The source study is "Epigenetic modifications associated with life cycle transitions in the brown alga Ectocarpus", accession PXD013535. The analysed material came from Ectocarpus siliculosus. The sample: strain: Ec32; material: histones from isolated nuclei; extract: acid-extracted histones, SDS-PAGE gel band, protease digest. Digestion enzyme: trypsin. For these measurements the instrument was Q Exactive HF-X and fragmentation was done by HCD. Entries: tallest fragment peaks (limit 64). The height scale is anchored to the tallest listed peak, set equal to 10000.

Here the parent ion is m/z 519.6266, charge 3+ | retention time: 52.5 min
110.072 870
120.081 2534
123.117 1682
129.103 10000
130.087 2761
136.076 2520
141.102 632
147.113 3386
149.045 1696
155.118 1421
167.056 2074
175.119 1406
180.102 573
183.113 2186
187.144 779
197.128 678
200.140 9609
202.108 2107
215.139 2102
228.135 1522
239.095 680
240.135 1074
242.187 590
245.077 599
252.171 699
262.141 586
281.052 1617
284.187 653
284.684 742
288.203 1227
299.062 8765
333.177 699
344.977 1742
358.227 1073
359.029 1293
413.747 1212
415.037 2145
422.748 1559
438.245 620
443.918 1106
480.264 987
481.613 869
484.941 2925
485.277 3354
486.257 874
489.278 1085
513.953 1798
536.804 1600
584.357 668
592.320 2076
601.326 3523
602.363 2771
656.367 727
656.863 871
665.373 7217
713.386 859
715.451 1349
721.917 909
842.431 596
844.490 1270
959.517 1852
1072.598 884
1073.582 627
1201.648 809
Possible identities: {"NLKEIDELIRGEK": 0.99}
Modifications: none
Chemical formula: C67H117N19O23
Matched intensity: 59%
Cleavages seen: 11 of 12
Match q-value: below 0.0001
Protein match: Uncharacterized protein (Esi_0189_0025, D7FPF1)
Location: 113-125
Stretches of unproven order: G11-E12
Fragment matches:
110.072 870 "?"
120.081 2534 "?"
123.117 1682 "?"
129.103 10000 "y1-H2O"
130.087 2761 "y1-NH3"
136.076 2520 "?"
141.102 632 "?"
147.113 3386 "y1"
149.045 1696 "?"
155.118 1421 "?"
167.056 2074 "?"
175.119 1406 "?"
180.102 573 "?"
183.113 2186 "?"
187.144 779 "?"
197.128 678 "?"
200.140 9609 "a2"
202.108 2107 "?"
215.139 2102 "?"
228.135 1522 "b2"
239.095 680 "?"
240.135 1074 "?"
242.187 590 "internal LK"
245.077 599 "internal DE"
252.171 699 "?"
262.141 586 "?"
281.052 1617 "?"
284.187 653 "?"
284.684 742 "?"
288.203 1227 "?"
299.062 8765 "?"
333.177 699 "y3"
344.977 1742 "?"
358.227 1073 "y6(2+)"
359.029 1293 "?"
413.747 1212 "y7-H2O(2+)"
415.037 2145 "?"
422.748 1559 "y7(2+)"
438.245 620 "?"
443.918 1106 "y11(3+)"
480.264 987 "y8(2+)"
481.613 869 "y12(3+)"
484.941 2925 "?"
485.277 3354 "b4"
486.257 874 "internal KEID"
489.278 1085 "y4"
513.953 1798 "parent-NH3(3+)"
536.804 1600 "y9(2+)"
584.357 668 "y5-H2O"
592.320 2076 "y10-H2O(2+)"
601.326 3523 "y10(2+)"
602.363 2771 "y5"
656.367 727 "y11-H2O(2+)"
656.863 871 "y11-NH3(2+)"
665.373 7217 "y11(2+)"
713.386 859 "b6"
715.451 1349 "y6"
721.917 909 "y12(2+)"
842.431 596 "b7"
844.490 1270 "y7"
959.517 1852 "y8"
1072.598 884 "y9"
1073.582 627 "?"
1201.648 809 "y10"